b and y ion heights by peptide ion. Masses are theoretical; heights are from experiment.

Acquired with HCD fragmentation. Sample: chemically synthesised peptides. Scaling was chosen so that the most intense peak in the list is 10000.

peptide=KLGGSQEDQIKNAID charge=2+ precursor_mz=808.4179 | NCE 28
'242.186': 1200 "b2"
'247.129': 900 "y2"
'299.208': 300 "b3"
'356.229': 300 "b4"
'408.198': 100 "b8++"
'432.209': 600 "y4"
'443.261': 300 "b5"
'472.228': 200 "b9++"
'528.770': 200 "b10++"
'560.304': 2700 "y5"
'571.320': 500 "b6"
'592.817': 600 "b11++"
'649.839': 4199 "b12++"
'659.318': 200 "y12++"
'673.388': 600 "y6"
'685.357': 10000 "b13++"
'700.362': 1000 "b7"
'741.899': 8198 "b14++"
'744.370': 300 "y14++"
'801.446': 800 "y7"
'815.389': 2600 "b8"
'916.473': 400 "y8"
'943.448': 2300 "b9"
'1045.516': 200 "y9"
'1056.532': 5898 "b10"
'1184.627': 2000 "b11"
'1369.707': 100 "b13"
'1374.650': 600 "y13"
'1487.734': 100 "y14"

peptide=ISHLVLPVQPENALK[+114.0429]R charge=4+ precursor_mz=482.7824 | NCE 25
'175.119': 500 "y1"
'201.123': 500 "b2"
'275.671': 200 "b5++"
'314.510': 500 "y7+++"
'332.213': 200 "b6++"
'338.182': 500 "b3"
'358.214': 200 "y5++"
'380.739': 4900 "b7++"
'417.257': 1300 "y2"
'422.570': 1200 "y10+++"
'430.274': 600 "b8++"
'451.266': 900 "b4"
'471.262': 10000 "y7++"
'494.303': 700 "b9++"
'530.341': 1400 "y3"
'535.291': 800 "y8++"
'550.335': 4099 "b5"
'601.378': 700 "y4"
'605.679': 200 "y15+++"
'633.352': 3501 "y10++"
'663.419': 4600 "b6"
'699.891': 200 "b13++"
'715.421': 2000 "y5"
'760.472': 300 "b7"
'844.464': 800 "y6"
'859.540': 1500 "b8"
'941.516': 2100 "y7"
'987.599': 300 "b9"
'1069.575': 100 "y8"

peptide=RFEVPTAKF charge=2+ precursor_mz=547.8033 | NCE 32
'166.086': 3000 "y1"
'294.181': 3000 "y2"
'365.218': 400 "y3"
'433.219': 1500 "b3"
'465.264': 800 "b8++"
'532.288': 4299 "b4"
'563.319': 400 "y5"
'730.388': 4500 "b6"
'791.430': 600 "y7"
'801.425': 10000 "b7"
'929.520': 800 "b8"

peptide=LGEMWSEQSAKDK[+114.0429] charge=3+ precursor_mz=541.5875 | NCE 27
'171.113': 4600 "b2"
'261.156': 1500 "y1"
'300.155': 7002 "b3"
'331.677': 400 "y5++"
'376.183': 1801 "y2"
'395.706': 1000 "y6++"
'431.196': 2500 "b4"
'503.744': 1500 "y8++"
'504.278': 2700 "y3"
'575.315': 3899 "y4"
'596.783': 4399 "y9++"
'617.275': 2800 "b5"
'662.347': 10000 "y5"
'704.307': 1200 "b6"
'726.825': 4199 "y11++"
'755.336': 7402 "y12++"
'790.405': 4299 "y6"
'919.448': 2300 "y7"
'961.408': 400 "b8"
'1006.480': 3701 "y8"
'1192.559': 1000 "y9"